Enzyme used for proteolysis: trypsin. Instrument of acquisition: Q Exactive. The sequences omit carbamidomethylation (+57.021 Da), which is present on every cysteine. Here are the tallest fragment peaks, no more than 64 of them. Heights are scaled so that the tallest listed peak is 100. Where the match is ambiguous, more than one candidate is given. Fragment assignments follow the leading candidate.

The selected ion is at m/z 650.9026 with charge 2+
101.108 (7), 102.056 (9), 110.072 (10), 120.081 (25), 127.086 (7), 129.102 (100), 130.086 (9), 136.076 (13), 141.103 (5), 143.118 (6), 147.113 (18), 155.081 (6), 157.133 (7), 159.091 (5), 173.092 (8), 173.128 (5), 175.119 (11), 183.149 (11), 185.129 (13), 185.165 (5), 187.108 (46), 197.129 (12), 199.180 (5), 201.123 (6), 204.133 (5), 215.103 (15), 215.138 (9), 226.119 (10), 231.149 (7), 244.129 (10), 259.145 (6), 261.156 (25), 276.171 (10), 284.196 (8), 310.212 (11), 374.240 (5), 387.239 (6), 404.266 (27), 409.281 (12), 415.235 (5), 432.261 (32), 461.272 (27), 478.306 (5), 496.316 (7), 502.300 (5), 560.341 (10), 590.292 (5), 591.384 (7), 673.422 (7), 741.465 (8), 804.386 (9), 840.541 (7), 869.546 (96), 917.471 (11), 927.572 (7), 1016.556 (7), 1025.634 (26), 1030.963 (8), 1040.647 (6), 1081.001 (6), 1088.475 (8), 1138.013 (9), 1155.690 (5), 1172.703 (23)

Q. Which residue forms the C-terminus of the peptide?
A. K = lysine.

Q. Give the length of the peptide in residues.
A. The peptide is 12 residues long.

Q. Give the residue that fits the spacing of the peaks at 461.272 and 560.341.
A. Peak-to-peak difference 99.069; matches valine (V), residue mass 99.068.

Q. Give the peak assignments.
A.
- 101.11: a1+
- 120.08: imm(F)
- 129.10: y1-H2O+
- 130.09: y1-NH3+
- 147.11: y1+
- 173.13: int SI-CO
- 187.11: int VS
- 197.13: int VP
- 201.12: int SI
- 244.13: y2-NH3+
- 259.15: b2-NH3+
- 261.16: y2+
- 276.17: b2+
- 310.21: int PVL
- 374.24: y3+
- 404.27: a4+
- 409.28: int VPVL
- 415.24: b4-NH3+
- 432.26: b4+
- 461.27: y4+
- 496.32: int PVLVS
- 560.34: y5+
- 673.42: y6+
- 741.47: b7+
- 840.54: b8+
- 869.55: y8+
- 927.57: b9+
- 1025.63: y10+
- 1040.65: b10+
- 1172.70: y11+

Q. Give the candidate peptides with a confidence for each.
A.
  KFGVPVLVSINK: 98%

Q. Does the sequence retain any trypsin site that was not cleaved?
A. The number of missed sites is 1: after K1.

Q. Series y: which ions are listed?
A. y1, y2, y3, y4, y5, y6, y8, y10 and y11.

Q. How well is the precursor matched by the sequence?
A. The calculated m/z is 650.9030, so the error is -0.6 ppm.

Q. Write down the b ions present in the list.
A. b2, b4, b7, b8, b9 and b10.